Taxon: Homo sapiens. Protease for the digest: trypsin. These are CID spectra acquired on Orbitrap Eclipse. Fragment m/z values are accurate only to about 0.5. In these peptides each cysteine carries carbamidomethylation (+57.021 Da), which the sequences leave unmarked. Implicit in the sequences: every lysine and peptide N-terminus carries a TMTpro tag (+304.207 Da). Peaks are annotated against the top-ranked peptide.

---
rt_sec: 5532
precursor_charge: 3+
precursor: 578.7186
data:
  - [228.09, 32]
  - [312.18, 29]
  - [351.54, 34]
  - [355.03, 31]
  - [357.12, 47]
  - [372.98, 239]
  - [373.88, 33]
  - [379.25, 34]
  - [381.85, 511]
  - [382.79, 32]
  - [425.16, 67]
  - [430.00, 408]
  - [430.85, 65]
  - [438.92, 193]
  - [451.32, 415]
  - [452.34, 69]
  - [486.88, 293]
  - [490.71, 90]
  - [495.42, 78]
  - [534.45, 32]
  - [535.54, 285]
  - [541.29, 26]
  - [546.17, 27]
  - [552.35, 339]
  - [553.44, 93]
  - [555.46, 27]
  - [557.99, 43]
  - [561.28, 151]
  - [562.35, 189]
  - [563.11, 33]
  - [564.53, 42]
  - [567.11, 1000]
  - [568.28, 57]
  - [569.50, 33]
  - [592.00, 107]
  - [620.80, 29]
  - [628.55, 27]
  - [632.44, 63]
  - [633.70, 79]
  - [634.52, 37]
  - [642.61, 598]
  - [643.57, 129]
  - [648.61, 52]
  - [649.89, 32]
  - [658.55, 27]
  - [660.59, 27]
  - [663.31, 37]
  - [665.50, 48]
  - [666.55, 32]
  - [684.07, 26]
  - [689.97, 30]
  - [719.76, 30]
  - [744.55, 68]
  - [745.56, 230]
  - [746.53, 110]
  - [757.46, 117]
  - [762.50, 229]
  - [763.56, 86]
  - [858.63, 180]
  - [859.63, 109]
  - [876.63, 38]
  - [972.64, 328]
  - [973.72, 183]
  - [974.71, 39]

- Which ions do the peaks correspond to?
  642.61 b9(2+), 381.85 y4(2+), 451.32 y1, 430.00 b5(2+), 552.35 y2, 972.64 b6, 535.54 b7(2+), 745.56 b4, 762.50 y4, 438.92 y5(2+), 973.72 b6 isotope, 858.63 b5, 746.53 b4 isotope, 859.63 b5 isotope, 592.00 b8(2+), 553.44 y2 isotope, 763.56 y4 isotope, 495.42 y6(2+), 452.34 y1 isotope, 744.55 y4-H2O, 632.44 b3, 665.50 y3, 876.63 y5, 534.45 y2-H2O

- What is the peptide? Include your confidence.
  LTLILNPLTK, 0.99

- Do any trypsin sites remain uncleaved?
  None were missed.

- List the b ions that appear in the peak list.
  b3, b4, b5, b6, b7, b8 and b9.

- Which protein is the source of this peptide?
  NADH-ubiquinone oxidoreductase chain 4 (MT-ND4, P03905), residues 246 to 255.

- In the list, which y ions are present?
  y1, y2, y3, y4, y5 and y6.